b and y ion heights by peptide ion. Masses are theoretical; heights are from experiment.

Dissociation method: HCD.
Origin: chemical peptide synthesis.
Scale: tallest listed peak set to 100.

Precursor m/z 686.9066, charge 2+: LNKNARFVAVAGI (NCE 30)
[132.102, 27] (y(1))|[189.123, 47] (y(2))
[228.134, 20] (b(2))|[260.160, 37] (y(3))
[356.229, 3] (b(3))|[359.229, 8] (y(4))
[422.743, 3] (b(7)^2+)|[430.266, 5] (y(5))
[470.272, 6] (b(4))|[472.277, 17] (b(8)^2+)
[507.796, 94] (b(9)^2+)|[541.309, 3] (b(5))
[557.330, 100] (b(10)^2+)|[573.343, 14] (y(11)^2+)
[592.849, 62] (b(11)^2+)|[621.359, 33] (b(12)^2+)
[630.365, 9] (y(12)^2+)|[697.410, 5] (b(6))
[832.504, 4] (y(8))|[844.479, 3] (b(7))
[903.541, 9] (y(9))|[943.547, 21] (b(8))
[1014.584, 49] (b(9))|[1017.584, 23] (y(10))
[1113.653, 45] (b(10))|[1145.679, 9] (y(11))
[1184.690, 23] (b(11))|[1241.711, 12] (b(12))
[1259.722, 2] (y(12))

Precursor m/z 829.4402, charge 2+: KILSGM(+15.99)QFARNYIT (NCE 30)
[120.066, 8] (y(1))|[233.150, 10] (y(2))
[242.186, 34] (b(2))|[355.270, 40] (b(3))
[442.302, 15] (b(4))|[631.837, 39] (b(11)^2+)
[652.309, 9] (y(11)^2+)|[666.357, 18] (y(5))
[708.851, 8] (y(12)^2+)|[713.369, 94] (b(12)^2+)
[737.394, 27] (y(6))|[769.911, 100] (b(13)^2+)
[884.462, 22] (y(7))|[1012.521, 22] (y(8))
[1159.556, 10] (y(9))|[1216.578, 25] (y(10))
[1303.610, 53] (y(11))|[1416.694, 47] (y(12))
[1529.778, 14] (y(13))

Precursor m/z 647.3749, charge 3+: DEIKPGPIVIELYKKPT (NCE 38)
[120.066, 16] (y(1))|[217.118, 100] (y(2))
[245.077, 96] (b(2))|[318.689, 2] (y(5)^2+)
[345.213, 44] (y(3))|[358.161, 18] (b(3))
[369.195, 38] (b(7)^2+)|[375.231, 9] (y(6)^2+)
[425.737, 11] (b(8)^2+)|[439.753, 7] (y(7)^2+)
[473.308, 17] (y(4))|[475.271, 4] (b(9)^2+)
[486.256, 6] (b(4))|[496.295, 7] (y(8)^2+)
[583.309, 3] (b(5))|[636.372, 20] (y(5))
[640.330, 27] (b(6))|[650.897, 3] (y(11)^2+)
[727.935, 7] (y(13)^2+)|[737.383, 4] (b(7))
[749.456, 10] (y(6))|[791.982, 3] (y(14)^2+)
[850.467, 56] (b(8))|[878.498, 13] (y(7))
[949.535, 39] (b(9))|[991.582, 11] (y(8))
[1062.619, 4] (b(10))|[1191.662, 3] (b(11))